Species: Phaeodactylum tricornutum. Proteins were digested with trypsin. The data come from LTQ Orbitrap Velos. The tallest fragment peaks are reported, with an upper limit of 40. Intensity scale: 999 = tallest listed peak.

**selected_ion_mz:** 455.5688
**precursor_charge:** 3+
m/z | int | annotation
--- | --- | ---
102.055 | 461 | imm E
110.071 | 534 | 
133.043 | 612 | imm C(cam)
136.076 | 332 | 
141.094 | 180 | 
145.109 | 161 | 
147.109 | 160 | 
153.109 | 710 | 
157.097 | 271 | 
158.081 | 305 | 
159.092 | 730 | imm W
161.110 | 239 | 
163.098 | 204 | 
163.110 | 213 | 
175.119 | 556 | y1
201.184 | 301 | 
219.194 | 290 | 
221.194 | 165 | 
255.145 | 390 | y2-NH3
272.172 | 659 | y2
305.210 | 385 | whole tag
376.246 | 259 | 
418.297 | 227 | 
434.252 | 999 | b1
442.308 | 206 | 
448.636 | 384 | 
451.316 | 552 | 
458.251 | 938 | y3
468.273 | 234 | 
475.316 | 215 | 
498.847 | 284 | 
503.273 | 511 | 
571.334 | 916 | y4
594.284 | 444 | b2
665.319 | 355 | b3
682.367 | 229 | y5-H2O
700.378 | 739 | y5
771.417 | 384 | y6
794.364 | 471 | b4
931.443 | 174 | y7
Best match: (itraq8)-EC(cam)AELWPR (0.99)
Mods: an iTRAQ 8-plex tag on the N-terminus and carbamidomethylation on C2
Monoisotopic mass: 1363.6861 Da
Precursor mass error: -1.1 ppm
Cleavages seen: 7 of 7
Protein match: 60S ribosomal protein L23 (rpl14, B7GDH3)
Protein positions: 127-134
Neutral mass: 1363.685 Da
Stretches of unproven order: none